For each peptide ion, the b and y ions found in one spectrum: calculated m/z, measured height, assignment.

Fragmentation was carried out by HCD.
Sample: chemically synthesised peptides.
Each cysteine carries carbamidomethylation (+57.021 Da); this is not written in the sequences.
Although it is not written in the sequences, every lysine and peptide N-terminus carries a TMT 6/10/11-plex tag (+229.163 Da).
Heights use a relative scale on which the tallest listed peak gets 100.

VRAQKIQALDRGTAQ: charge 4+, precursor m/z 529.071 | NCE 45
147.08[13] = y1
218.11[5] = y2
243.17[28] = b2^2
278.69[7] = b3^2
329.24[27] = b1
342.72[8] = b4^2
347.90[8] = b5^3
385.60[10] = b6^3
428.28[34] = b7^3
451.96[34] = b8^3
485.34[15] = b2
489.66[20] = b9^3
521.35[5] = b5^2
528.00[100] = b10^3
532.28[47] = y5
556.38[31] = b3
577.89[11] = b6^2
580.03[5] = b11^3
599.04[3] = b12^3
632.72[12] = b13^3
641.92[21] = b7^2
677.44[14] = b8^2
684.44[28] = b4
733.98[5] = b9^2
760.39[19] = y7
791.50[21] = b10^2
814.97[5] = y13^2
831.43[32] = y8
893.02[7] = y14^2
959.49[23] = y9
1072.57[11] = y10

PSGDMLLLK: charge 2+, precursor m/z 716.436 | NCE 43
327.22[2] = b1
376.28[86] = y1
414.26[15] = b2
471.28[8] = b3
489.36[43] = y2
586.30[100] = b4
602.44[26] = y3
715.53[10] = y4
717.34[43] = b5
830.43[42] = b6
846.57[13] = y5
943.51[24] = b7
961.60[2] = y6
1018.62[3] = y7
1056.60[8] = b8
1105.65[3] = y8

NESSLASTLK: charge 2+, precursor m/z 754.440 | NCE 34
344.21[34] = b1
376.28[100] = y1
473.26[48] = b2
489.36[28] = y2
560.29[21] = b3
590.41[20] = y3
647.32[40] = b4
677.44[45] = y4
748.48[48] = y5
760.40[42] = b5
831.44[45] = b6
861.56[13] = y6
918.47[21] = b7
948.59[15] = y7
1019.52[14] = b8
1035.62[28] = y8
1132.60[18] = b9
1164.67[13] = y9

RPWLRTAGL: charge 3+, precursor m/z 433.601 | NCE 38
132.10[100] = y1
189.12[62] = y2
193.64[49] = b1^2
242.17[1] = b2^2
260.16[3] = y3
335.21[10] = b3^2
386.27[15] = b1
391.75[19] = b4^2
457.27[9] = y8^2
469.80[10] = b5^2
483.32[4] = b2
517.31[63] = y5
520.32[28] = b6^2
555.84[1] = b7^2
584.35[3] = b8^2
630.39[46] = y6
669.40[3] = b3
816.47[13] = y7
913.53[26] = y8

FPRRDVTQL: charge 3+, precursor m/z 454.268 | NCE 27
132.10[32] = y1
260.16[21] = y2
315.70[5] = b3^2
361.21[11] = y3
393.75[11] = b4^2
451.26[100] = b5^2
460.28[16] = y4
492.78[32] = y8^2
500.80[11] = b6^2
551.32[32] = b7^2
615.35[32] = b8^2
630.39[5] = b3

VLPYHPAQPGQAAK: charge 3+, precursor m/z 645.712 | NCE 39
329.24[34] = b1
376.28[46] = y1
400.75[11] = y6^2
420.25[57] = b5^2
442.32[75] = b2
447.31[38] = y2
464.77[1] = y7^2
468.78[10] = b6^2
504.30[23] = b7^2
518.35[37] = y3
539.38[9] = b3
548.82[2] = y9^2
568.33[13] = b8^2
617.35[1] = y10^2
645.36[53] = b10^2
702.44[95] = b4
703.43[55] = y5
709.39[2] = b11^2
780.43[1] = b13^2
800.48[100] = y6
839.50[34] = b5
928.54[4] = y7
999.58[3] = y8
1007.59[2] = b7
1096.63[5] = y9
1135.65[2] = b8

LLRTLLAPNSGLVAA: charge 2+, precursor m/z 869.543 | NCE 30
161.09[3] = y2
260.16[3] = y3
343.25[2] = b1
505.85[3] = b7^2
554.38[2] = b8^2
611.40[1] = b9^2
654.91[7] = b10^2
683.42[51] = b11^2
728.39[7] = y8
739.97[100] = b12^2
789.50[83] = b13^2
799.43[2] = y9
825.02[38] = b14^2
826.57[2] = b5
939.66[7] = b6
1010.69[15] = b7
1221.79[1] = b9
1308.82[1] = b10
1365.84[4] = b11
1478.93[6] = b12